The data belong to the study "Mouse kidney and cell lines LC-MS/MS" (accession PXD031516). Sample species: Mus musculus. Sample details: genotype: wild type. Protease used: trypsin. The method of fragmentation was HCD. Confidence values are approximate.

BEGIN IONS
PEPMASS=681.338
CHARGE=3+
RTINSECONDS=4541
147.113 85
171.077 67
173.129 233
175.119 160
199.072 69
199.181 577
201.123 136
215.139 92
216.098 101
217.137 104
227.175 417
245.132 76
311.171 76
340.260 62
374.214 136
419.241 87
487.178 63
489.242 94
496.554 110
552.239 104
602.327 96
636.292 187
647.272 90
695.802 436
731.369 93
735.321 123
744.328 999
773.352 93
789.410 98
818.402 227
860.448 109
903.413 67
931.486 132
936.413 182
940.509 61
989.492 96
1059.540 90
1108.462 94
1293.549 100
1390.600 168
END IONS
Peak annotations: 175.119 y1+, 199.181 a2+, 215.139 LT internal, 216.098 TN internal, 227.175 b2+, 340.260 b3+, 419.241 y3+, 552.239 PPGQGD internal, 636.292 y5+, 647.272 y11++, 695.802 y12++, 735.321 y13-H2O++, 744.328 y13++, 773.352 y6+, 936.413 y7+, 1108.462 y9+, 1293.549 y11+, 1390.600 y12+
Proposed peptides:
  IILTNPPGQGDYHGC[Carbamidomethyl]PFR - 0.99
Modifications: carbamidomethylation on C15
Elemental formula: C91H136N26O26S
Monoisotopic mass: 2040.9840 Da
Matched intensity: 64%
Bond coverage: 11 of 17
From protein: DNA primase large subunit (Prim2, P33610)
Taxon: Mus musculus
Stretches of unproven order: T4-N5, G8-Q9, G10-D11, G14-C15, P16-F17